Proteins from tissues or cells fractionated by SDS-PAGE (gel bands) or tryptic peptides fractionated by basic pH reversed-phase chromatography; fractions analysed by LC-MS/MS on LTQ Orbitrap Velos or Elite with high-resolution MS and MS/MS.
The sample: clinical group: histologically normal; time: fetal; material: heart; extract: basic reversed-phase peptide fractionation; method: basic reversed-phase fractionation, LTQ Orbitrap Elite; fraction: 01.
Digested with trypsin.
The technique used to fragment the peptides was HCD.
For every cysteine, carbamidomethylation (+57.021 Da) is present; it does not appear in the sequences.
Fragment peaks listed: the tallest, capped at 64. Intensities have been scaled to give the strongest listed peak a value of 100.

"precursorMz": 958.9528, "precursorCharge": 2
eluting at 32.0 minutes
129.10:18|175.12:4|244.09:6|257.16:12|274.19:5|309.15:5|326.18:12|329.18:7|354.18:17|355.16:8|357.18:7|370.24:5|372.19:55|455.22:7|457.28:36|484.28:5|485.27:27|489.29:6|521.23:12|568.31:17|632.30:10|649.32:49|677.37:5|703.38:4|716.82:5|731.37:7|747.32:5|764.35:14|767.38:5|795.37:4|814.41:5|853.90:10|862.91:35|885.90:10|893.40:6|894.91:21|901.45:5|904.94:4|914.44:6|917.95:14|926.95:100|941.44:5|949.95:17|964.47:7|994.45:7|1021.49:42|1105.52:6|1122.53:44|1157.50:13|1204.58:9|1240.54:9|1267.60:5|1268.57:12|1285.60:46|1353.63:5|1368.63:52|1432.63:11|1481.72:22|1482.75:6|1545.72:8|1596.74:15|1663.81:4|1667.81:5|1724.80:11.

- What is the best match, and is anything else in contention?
  1. KGADIM(+15.99)YTGTVDCWRK, almost certain

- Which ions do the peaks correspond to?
  129.10 y1-H2O+ | 244.09 GAD internal | 257.16 b3+ | 354.18 b4-H2O+ | 355.16 b4-NH3+ | 357.18 GADI internal | 372.19 b4+ | 457.28 a5+ | 485.27 b5+ | 489.29 y3+ | 568.31 b6-CH4SO+ | 632.30 b6+ | 649.32 y4+ | 716.82 y11++ | 731.37 b7-CH4SO+ | 747.32 y5-NH3+ | 764.35 y5+ | 767.38 a7+ | 795.37 b7+ | 862.91 y15-CH4SO++ | 885.90 b15++ | 894.91 y15++ | 926.95 precursor-CH4SO++ | 949.95 precursor-H2O++ | 964.47 y7+ | 1021.49 y8+ | 1105.52 y9-NH3+ | 1122.53 y9+ | 1204.58 b12-CH4SO+ | 1267.60 y10-H2O+ | 1268.57 b12+ | 1285.60 y10+ | 1368.63 y11-CH4SO+ | 1432.63 y11+ | 1481.72 y12-CH4SO+ | 1545.72 y12+ | 1596.74 y13-CH4SO+ | 1724.80 y15-CH4SO+

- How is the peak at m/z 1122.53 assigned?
  The ion at m/z 1122.53 is y9+, corresponding to the last 9 residues (TGTVDCWRK), charge 1+.

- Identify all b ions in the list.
  b3, b4, b5, b6, b7, b12 and b15.